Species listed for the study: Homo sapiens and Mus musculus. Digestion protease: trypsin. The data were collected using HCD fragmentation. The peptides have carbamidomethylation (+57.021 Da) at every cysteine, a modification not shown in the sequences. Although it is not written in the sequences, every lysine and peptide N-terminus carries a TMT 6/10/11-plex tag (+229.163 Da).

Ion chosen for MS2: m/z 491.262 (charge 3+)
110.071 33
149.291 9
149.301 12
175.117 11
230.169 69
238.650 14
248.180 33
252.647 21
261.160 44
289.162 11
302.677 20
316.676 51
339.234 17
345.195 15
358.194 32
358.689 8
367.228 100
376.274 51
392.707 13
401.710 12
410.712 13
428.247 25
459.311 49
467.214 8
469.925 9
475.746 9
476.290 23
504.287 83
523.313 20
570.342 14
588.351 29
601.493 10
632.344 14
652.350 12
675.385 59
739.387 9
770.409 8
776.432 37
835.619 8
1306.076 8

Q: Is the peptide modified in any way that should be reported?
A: Yes. On the peptide: oxidation on M7.

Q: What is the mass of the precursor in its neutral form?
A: 1470.764 Da, calculated as (m/z − 1.00728) × 3.

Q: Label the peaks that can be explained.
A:
110.071 → Imm-H
230.169 → whole tag
252.647 → b2 2+
316.676 → b3 2+
339.234 → a1
358.194 → b4-H2O 2+
358.689 → b4-NH3 2+
367.228 → b1
376.274 → y1
401.710 → b5-H2O 2+
410.712 → b5 2+
459.311 → y2-CH4SO
469.925 → precursor-CH4SO 3+
475.746 → y6-H2O 2+
476.290 → a2
504.287 → b2
523.313 → y2
588.351 → y3-CH4SO
632.344 → b3
652.350 → y3
675.385 → y4-CH4SO
739.387 → y4
776.432 → y5-CH4SO

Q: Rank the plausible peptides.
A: {"HHQTSEM[Oxidation]K": "99%"}